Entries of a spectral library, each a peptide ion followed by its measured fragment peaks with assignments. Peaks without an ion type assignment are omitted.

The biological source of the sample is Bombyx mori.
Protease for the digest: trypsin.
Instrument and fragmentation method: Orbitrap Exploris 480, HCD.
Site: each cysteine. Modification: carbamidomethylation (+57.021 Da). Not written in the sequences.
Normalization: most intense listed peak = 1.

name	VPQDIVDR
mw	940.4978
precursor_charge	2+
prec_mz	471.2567
# m/z,相対強度,帰属
169.134,0.224,a(2)
175.119,0.659,y(1)
197.129,0.129,b(2)
364.191,0.130,y(6)-18(2+)
389.216,0.125,y(3)
413.210,0.306,y(7)-17(2+)
421.723,1.000,y(7)(2+)
502.303,0.214,y(4)
617.327,0.631,y(5)
728.359,0.212,y(6)-17
745.386,0.655,y(6)
842.440,0.250,y(7)
Estimated confidence: 99%

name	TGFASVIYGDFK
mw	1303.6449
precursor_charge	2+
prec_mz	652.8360
# m/z,相対強度,帰属
136.076,0.739,immonium Y
147.113,1.000,y(1)
159.077,0.285,b(2)
278.154,0.259,a(3)
294.182,0.547,y(2)
306.145,0.353,b(3)
466.231,0.295,y(4)
629.295,0.450,y(5)
742.380,0.411,y(6)
928.483,0.373,y(8)
999.520,0.309,y(9)
Estimated confidence: 90%

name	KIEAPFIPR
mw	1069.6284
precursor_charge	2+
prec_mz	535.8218
# m/z,相対強度,帰属
120.081,0.220,immonium F
175.119,0.218,y(1)
242.188,0.128,b(2)
255.146,0.119,y(2)-17
272.172,0.126,y(2)
629.379,0.544,y(5)
700.416,0.406,y(6)
829.459,1.000,y(7)
942.543,0.444,y(8)
Estimated confidence: 99%

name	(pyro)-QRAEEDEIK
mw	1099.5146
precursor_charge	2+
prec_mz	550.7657
# m/z,相対強度,帰属
129.103,0.648,y(1)-18
130.087,0.406,y(1)-17
147.113,0.656,y(1)
260.197,0.253,y(2)
597.264,0.071,b(5)
712.291,0.562,b(6)
813.340,0.174,a(7)
841.335,1.000,b(7)
926.424,0.126,a(8)
954.419,0.172,b(8)
Estimated confidence: 99%